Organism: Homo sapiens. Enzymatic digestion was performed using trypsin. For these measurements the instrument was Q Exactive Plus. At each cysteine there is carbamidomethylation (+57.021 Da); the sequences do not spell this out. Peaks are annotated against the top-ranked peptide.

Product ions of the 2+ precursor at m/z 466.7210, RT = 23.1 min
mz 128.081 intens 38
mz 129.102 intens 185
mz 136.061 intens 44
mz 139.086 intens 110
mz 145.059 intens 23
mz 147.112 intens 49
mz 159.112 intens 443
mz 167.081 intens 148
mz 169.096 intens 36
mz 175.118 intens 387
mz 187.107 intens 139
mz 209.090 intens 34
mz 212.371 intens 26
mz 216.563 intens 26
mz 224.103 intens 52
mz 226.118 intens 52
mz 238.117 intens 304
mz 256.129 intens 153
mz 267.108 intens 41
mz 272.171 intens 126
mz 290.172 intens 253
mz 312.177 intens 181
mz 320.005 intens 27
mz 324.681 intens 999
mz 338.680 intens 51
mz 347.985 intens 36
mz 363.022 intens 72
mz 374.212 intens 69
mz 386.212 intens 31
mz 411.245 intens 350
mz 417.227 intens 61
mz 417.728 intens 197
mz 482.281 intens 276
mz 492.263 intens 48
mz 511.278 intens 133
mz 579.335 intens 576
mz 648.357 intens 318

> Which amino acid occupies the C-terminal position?
Arginine, R.

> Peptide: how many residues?
It has 8 residues.

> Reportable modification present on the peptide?
Yes. On the peptide: phosphorylation on S3.

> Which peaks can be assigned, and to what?
175.118 -> y1, 312.177 -> y2, 411.245 -> y3, 482.281 -> y4, 579.335 -> y5, 290.172 -> y5^2, 187.107 -> b2, 648.357 -> y6-H3PO4, 324.681 -> y6-H3PO4^2, 374.212 -> y7-H3PO4^2, 169.096 -> b2-H2O, 256.129 -> b3-H3PO4, 159.112 -> a2, 417.728 -> parent-H3PO4^2

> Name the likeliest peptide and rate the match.
SVS[+79.9663]PAVHR (confidence 0.99)

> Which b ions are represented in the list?
b2.

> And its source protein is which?
DNA-binding protein RFX7 (RFX7, Q2KHR2), residues 1166 to 1173.